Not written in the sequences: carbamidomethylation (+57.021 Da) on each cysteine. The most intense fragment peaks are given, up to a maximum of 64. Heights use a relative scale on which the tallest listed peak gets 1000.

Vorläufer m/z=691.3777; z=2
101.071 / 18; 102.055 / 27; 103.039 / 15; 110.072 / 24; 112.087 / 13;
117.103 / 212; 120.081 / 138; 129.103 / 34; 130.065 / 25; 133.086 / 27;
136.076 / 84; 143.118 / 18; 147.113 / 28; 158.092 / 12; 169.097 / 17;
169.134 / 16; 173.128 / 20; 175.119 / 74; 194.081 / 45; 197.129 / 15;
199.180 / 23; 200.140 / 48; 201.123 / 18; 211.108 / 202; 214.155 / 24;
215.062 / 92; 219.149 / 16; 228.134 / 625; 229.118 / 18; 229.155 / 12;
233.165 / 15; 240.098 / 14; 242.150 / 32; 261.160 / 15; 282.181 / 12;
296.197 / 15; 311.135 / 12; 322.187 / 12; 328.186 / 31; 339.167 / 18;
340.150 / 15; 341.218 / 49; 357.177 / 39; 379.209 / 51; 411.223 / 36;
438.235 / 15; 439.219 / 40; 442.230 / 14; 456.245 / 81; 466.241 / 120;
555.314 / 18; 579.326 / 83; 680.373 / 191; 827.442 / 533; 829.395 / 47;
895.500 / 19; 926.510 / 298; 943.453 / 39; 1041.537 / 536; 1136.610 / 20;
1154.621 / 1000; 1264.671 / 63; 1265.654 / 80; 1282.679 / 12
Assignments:
y10	1154.621
b2	228.134
y9	1041.537
y7	827.442
y8	926.510
b2-17	211.108
y6	680.373
immonium F	120.081
y4	466.241
y5	579.326
b4	456.245
y11-17	1265.654
y1	175.119
y11-18	1264.671
y3	379.209
b3	341.218
a2	200.140
b4-17	439.219
internal QLD	357.177
internal QL	242.150
internal LDV	328.186
internal QL-28	214.155
internal LS-28	173.128
y10-18	1136.610
internal LD	229.118
internal LS	201.123
immonium Q	101.071
b5	555.314
b4-18	438.235
immonium R-17	112.087
y1-17	158.092
y2	322.187
y11	1282.679
Sequence: VQLDVFTLSGFR [confident]
Calculated monoisotopic mass: 1380.7402 Da
Precursor error: +0.5 ppm
Explained intensity: 82%
Bond coverage: 11 of 11
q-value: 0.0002
Protein's organism: Homo sapiens
Observed mass: 1380.741 Da

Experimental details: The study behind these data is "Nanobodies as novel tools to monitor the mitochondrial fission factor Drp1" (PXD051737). The origin of the sample is Homo sapiens. Sample details: strain: HEK293; material: cell lysate pull-down (bound fraction); extract: nanotrap immunoprecipitation. The sample was digested using trypsin. Which instrument? Q Exactive HF. Peaks come from MaxQuant's processed lists, in which most multiply charged fragments are given as 1+.